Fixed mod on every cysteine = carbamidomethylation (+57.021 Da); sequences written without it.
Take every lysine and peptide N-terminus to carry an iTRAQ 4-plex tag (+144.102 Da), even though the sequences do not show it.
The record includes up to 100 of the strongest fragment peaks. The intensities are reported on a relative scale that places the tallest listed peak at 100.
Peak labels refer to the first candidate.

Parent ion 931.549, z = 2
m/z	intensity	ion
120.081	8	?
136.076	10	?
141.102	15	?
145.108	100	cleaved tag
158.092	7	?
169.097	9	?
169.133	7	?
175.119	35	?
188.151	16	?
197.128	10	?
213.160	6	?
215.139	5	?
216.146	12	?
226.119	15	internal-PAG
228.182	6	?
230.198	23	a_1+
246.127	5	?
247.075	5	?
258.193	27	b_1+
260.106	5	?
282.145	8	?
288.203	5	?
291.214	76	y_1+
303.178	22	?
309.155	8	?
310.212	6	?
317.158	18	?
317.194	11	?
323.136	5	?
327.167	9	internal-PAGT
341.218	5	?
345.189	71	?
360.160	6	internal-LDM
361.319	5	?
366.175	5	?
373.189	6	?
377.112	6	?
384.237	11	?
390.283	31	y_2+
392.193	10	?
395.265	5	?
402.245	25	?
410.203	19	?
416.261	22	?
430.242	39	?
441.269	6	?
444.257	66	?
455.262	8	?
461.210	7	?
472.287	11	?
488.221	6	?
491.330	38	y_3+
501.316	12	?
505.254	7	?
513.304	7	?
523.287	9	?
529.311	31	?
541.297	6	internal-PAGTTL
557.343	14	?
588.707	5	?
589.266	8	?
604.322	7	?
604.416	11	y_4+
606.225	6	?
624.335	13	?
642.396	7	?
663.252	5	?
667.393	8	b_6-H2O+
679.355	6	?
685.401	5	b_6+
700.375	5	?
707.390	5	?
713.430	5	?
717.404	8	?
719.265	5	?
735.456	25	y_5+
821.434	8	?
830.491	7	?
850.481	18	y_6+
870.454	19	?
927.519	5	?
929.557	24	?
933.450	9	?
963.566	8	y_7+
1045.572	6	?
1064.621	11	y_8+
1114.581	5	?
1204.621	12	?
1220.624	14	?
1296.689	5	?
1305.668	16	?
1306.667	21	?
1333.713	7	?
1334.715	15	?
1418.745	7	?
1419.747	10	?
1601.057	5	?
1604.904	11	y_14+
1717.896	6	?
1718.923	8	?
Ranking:
* IPAGTTLTLDMLTVK | secure
Formula: C78[13C]6H148N18[15N]2O24S | Calculated mass: 1861.0838 Da | Matched intensity: 31% | Protein match: N-acetylneuraminate-9-phosphate synthase (Nans, Q99J77) | Residues: 301-315 | Species: Mus musculus | Stretches of unproven order: P2-T6

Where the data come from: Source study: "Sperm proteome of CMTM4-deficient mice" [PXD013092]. The sample comes from Mus musculus. Sample conditions: material: sperm; itraq mix: Cmtm4 knockout and wild type. Digestion was done with trypsin. The data come from Q Exactive.